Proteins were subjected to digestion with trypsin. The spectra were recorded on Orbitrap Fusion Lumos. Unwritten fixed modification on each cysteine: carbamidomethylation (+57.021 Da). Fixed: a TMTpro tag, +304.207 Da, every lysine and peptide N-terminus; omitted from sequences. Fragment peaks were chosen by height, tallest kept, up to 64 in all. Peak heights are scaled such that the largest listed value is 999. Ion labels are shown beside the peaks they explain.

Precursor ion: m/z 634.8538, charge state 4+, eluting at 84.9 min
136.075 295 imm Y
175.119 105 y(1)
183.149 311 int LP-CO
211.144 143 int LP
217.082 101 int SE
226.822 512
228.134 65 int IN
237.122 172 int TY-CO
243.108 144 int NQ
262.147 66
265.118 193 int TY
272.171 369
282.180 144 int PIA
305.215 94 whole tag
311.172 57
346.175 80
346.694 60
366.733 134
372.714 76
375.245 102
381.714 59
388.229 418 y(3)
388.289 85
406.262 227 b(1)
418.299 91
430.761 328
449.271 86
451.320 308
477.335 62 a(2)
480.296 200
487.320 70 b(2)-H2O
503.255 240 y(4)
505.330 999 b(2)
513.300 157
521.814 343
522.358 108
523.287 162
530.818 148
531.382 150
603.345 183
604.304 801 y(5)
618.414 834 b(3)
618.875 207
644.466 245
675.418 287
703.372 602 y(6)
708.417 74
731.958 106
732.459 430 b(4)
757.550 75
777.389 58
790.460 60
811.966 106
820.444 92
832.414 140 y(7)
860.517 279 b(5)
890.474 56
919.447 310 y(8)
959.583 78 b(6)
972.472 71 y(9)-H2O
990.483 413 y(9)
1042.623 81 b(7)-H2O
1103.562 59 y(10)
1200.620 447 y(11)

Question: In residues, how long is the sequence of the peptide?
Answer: 20 residues.

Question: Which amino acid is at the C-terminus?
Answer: Arginine [R].

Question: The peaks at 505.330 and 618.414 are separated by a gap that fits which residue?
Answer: With a residue mass of 113.084, leucine or isoleucine (L/I) matches the gap of 113.084.

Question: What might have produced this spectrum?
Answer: TVINQVTYLPIASEVTDVNR
Confidence in the match: very strong

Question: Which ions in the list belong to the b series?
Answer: b1, b2, b3, b4, b5 and b6.

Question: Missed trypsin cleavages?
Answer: Zero.

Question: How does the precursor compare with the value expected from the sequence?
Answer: From the calculated m/z, 634.8540, an error of -0.3 ppm follows.

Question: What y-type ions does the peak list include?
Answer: y1, y3, y4, y5, y6, y7, y8, y9, y10 and y11.